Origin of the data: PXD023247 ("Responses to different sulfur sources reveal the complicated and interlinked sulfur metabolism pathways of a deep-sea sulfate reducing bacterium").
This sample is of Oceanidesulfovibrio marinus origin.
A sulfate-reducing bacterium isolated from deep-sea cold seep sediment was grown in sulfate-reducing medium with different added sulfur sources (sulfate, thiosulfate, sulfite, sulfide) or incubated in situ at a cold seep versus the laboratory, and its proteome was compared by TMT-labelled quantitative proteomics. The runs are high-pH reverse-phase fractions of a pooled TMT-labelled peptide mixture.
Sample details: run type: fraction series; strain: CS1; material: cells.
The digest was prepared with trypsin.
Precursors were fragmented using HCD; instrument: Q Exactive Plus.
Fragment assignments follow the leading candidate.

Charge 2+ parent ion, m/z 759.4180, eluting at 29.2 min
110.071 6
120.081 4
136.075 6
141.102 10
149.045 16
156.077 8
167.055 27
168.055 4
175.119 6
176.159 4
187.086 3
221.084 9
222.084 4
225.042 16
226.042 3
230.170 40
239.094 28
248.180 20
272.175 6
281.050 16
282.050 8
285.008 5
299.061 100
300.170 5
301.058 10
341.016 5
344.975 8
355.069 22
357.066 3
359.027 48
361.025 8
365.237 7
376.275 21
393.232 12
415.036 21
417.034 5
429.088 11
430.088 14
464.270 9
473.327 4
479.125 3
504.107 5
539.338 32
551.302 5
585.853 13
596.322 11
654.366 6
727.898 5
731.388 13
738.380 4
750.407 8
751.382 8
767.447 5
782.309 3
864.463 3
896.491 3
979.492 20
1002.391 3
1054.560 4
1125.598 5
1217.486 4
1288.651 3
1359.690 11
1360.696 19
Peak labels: 376.28 is y1 +K[TMT6plex], 539.34 is y2 +Y, 654.37 is y3 +D, 767.45 is y4 +I, 896.49 is y5 +E, 1054.56 is y7 +SA, 1125.60 is y8 +A, 393.23 is b1 +[TMT6plex]-Y, 464.27 is b2 +A, 551.30 is b3 +S, 751.38 is b5 +AE, 864.46 is b6 +I, 979.49 is b7 +D, 365.24 is a1, 750.41 is p-H2O^2, 136.08 is imm(Y), 230.17 is whole tag
Match: [TMT6plex]-YASAEIDYK[TMT6plex]
Estimated confidence: very high
Molecular formula: C64[13C]8H110N12[15N]2O21
Precursor mass error: +2.3 ppm
Share of listed intensity explained: 26%
Cleavages seen: 8 of 8
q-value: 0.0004
Source protein: Outer membrane homotrimeric porin (DQK91_00960, A0A6P1ZL49)
Observed mass: 1516.821 Da
Cleavage: one end was not made by the enzyme